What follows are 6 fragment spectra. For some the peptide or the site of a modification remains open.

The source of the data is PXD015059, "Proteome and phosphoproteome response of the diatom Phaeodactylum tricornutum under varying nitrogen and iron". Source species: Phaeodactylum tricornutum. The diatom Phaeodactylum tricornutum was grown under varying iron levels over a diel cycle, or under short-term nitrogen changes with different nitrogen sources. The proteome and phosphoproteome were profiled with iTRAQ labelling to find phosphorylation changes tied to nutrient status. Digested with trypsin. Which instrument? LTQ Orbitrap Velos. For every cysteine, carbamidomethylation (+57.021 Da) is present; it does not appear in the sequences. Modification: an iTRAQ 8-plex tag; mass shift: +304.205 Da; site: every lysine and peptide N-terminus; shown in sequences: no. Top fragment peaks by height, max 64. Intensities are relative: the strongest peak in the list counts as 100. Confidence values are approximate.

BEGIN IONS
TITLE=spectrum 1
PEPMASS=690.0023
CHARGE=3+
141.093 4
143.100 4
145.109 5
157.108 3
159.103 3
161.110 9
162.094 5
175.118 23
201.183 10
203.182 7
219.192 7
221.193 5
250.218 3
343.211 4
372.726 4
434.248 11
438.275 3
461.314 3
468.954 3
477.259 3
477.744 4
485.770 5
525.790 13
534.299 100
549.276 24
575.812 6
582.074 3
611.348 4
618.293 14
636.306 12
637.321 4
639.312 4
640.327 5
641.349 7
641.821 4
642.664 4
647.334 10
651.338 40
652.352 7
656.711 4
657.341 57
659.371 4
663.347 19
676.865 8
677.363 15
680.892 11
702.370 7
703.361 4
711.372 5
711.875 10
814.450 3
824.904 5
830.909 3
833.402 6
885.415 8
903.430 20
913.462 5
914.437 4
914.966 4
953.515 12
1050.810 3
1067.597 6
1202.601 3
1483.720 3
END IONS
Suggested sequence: EDSPST[Phospho]PPEVNRVTR (likely, 75%); or EDS[Phospho]PSTPPEVNRVTR (unlikely, 20%)
Protein's organism: Phaeodactylum tricornutum
Ion assignments, assuming the first: 175.118 -> y1; 372.726 -> y6²⁺; 485.770 -> y8²⁺; 1067.597 -> y9; 534.299 -> y9²⁺; 434.248 -> b1; 549.276 -> b2; 636.306 -> b3; 157.108 -> y1-H2O; 953.515 -> y8-NH3; 477.259 -> y8-NH3²⁺; 525.790 -> y9-NH3²⁺; 575.812 -> y10-H3PO4²⁺; 711.372 -> y13-H3PO4²⁺; 618.293 -> b3-H2O; 903.430 -> b6-H3PO4; 657.341 -> parent-H3PO4³⁺

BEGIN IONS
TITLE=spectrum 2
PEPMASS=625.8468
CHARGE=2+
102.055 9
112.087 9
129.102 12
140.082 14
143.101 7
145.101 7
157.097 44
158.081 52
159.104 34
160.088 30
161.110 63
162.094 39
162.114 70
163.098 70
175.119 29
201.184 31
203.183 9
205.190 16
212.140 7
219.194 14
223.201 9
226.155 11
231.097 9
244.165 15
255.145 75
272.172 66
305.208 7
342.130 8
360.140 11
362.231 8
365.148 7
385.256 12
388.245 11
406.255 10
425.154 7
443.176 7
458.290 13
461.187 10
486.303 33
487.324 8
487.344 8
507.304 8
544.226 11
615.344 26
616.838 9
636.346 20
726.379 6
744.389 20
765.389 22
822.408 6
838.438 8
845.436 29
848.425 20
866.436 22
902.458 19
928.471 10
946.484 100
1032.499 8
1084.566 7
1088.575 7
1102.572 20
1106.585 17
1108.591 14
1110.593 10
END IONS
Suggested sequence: TTEETIPR (confident, 99%)
Precursor error: -2.4 ppm; Protein's organism: Phaeodactylum tricornutum
Ion assignments: 175.119 -> y1; 272.172 -> y2; 385.256 -> y3; 486.303 -> y4; 615.344 -> y5; 744.389 -> y6; 845.436 -> y7; 406.255 -> b1; 507.304 -> b2; 636.346 -> b3; 765.389 -> b4; 866.436 -> b5; 255.145 -> y2-NH3; 726.379 -> y6-H2O; 848.425 -> b5-H2O; 616.838 -> parent-H2O²⁺; 342.130 -> TEE-H2O internal; 360.140 -> TEE internal; 461.187 -> TEET internal; 102.055 -> E immonium; 112.087 -> R-NH3 immonium

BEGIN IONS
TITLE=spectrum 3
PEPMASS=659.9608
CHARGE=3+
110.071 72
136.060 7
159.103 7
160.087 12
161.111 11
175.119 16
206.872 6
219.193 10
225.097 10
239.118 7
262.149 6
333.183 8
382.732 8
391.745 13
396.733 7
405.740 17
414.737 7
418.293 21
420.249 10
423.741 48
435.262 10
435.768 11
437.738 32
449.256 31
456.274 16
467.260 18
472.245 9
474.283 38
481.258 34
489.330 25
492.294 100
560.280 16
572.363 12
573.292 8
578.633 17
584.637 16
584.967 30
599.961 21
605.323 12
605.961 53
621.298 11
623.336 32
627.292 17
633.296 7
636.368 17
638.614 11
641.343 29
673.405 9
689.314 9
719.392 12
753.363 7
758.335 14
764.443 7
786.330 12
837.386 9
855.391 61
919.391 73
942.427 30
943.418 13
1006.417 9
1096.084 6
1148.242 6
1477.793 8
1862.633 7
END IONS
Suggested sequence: LAM[Oxidation]THSPSEGS[Phospho]M[Oxidation]ASR (likely, 80%); or LAM[Oxidation]THSPS[Phospho]EGSM[Oxidation]ASR (unlikely, 10%); or LAM[Oxidation]THS[Phospho]PSEGSM[Oxidation]ASR (unlikely, 5%)
Ion assignments, assuming the first: 175.119 -> y1; 262.149 -> y2; 333.183 -> y3; 418.293 -> b1; 489.330 -> b2; 636.368 -> b3; 437.738 -> b5²⁺; 481.258 -> b6²⁺; 573.292 -> b8²⁺; 919.391 -> y9-H3PO4; 1006.417 -> y10-H3PO4; 572.363 -> b3-CH4SO; 719.392 -> b4-H2O; 472.245 -> b6-H2O²⁺; 627.292 -> parent-H3PO4³⁺; 110.071 -> H immonium

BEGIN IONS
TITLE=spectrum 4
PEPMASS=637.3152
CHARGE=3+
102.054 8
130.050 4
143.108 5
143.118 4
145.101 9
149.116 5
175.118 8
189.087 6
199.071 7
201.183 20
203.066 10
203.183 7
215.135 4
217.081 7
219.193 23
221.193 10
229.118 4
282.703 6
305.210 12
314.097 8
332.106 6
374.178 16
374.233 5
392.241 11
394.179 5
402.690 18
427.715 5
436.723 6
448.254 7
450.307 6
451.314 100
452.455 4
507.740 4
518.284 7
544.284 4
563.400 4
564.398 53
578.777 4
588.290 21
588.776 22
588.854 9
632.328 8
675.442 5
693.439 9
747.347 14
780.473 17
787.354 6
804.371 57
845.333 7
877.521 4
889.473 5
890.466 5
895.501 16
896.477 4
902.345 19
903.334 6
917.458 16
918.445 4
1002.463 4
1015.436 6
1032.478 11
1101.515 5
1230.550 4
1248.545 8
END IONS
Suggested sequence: SGS[Phospho]NDGLDSEIK (probable, 90%); or S[Phospho]GSNDGLDSEIK (unlikely, 5%)
Precursor error: -2.8 ppm; Protein's organism: Phaeodactylum tricornutum
Ion assignments, assuming the first: 451.314 -> y1; 564.398 -> y2; 282.703 -> y2²⁺; 693.439 -> y3; 780.473 -> y4; 895.501 -> y5; 448.254 -> y5²⁺; 392.241 -> b1; 845.333 -> b5; 902.345 -> b6; 1015.436 -> b7; 675.442 -> y3-H2O; 518.284 -> b3-H3PO4; 632.328 -> b4-H3PO4; 747.347 -> b5-H3PO4; 804.371 -> b6-H3PO4; 917.458 -> b7-H3PO4; 1032.478 -> b8-H3PO4; 1248.545 -> b10-H3PO4; 189.087 -> SE-CO internal; 199.071 -> SE-H2O internal; 203.066 -> DS internal; 217.081 -> SE internal; 229.118 -> LD internal; 314.097 -> DSE-H2O internal; 332.106 -> DSE internal; 102.054 -> E immonium; 305.210 -> cleaved tag

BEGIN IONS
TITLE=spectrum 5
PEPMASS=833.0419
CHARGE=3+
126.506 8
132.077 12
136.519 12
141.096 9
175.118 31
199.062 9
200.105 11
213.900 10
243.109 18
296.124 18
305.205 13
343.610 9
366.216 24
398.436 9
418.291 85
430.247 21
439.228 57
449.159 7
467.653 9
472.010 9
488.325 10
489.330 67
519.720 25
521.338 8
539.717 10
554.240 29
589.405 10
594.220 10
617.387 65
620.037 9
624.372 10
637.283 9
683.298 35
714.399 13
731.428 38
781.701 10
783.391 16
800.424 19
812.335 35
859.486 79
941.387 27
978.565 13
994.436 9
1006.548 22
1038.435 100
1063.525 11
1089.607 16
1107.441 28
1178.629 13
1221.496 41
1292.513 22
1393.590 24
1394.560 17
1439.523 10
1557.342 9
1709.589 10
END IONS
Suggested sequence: LAQNQFTANS[Phospho]PEEEDTYR (confident, 99%)
Precursor error: -3.0 ppm; Protein's organism: Phaeodactylum tricornutum
Ion assignments: 175.118 -> y1; 439.228 -> y3; 683.298 -> y5; 812.335 -> y6; 941.387 -> y7; 1038.435 -> y8; 519.720 -> y8²⁺; 418.291 -> b1; 489.330 -> b2; 617.387 -> b3; 731.428 -> b4; 859.486 -> b5; 1006.548 -> b6; 1178.629 -> b8; 1107.441 -> y9-H3PO4; 554.240 -> y9-H3PO4²⁺; 594.220 -> y9-H2O²⁺; 1221.496 -> y10-H3PO4; 1292.513 -> y11-H3PO4; 1393.590 -> y12-H3PO4; 714.399 -> b4-NH3; 1089.607 -> b7-H2O; 589.405 -> a3; 978.565 -> a6; 243.109 -> QN internal

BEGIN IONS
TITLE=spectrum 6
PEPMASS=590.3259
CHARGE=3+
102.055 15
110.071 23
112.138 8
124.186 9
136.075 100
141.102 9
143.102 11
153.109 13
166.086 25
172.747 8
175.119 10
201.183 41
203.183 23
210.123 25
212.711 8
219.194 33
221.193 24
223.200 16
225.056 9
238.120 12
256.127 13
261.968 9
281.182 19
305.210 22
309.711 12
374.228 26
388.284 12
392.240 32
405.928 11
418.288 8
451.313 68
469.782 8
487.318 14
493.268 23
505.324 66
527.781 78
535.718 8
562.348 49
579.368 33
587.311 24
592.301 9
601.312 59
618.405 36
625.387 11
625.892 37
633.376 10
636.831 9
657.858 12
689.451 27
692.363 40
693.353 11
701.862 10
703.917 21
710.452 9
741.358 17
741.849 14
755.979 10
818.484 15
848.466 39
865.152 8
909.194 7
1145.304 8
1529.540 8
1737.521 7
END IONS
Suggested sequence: SLLAEKSS[Phospho]VF (possible, 55%); or SLLAEKS[Phospho]SVF (possible, 40%)
Protein's organism: Phaeodactylum tricornutum
Ion assignments, assuming the first: 166.086 -> y1; 392.240 -> b1; 505.324 -> b2; 618.405 -> b3; 689.451 -> b4; 818.484 -> b5; 625.892 -> b6²⁺; 487.318 -> b2-H2O; 703.917 -> b8-H3PO4²⁺; 102.055 -> E immonium; 305.210 -> cleaved tag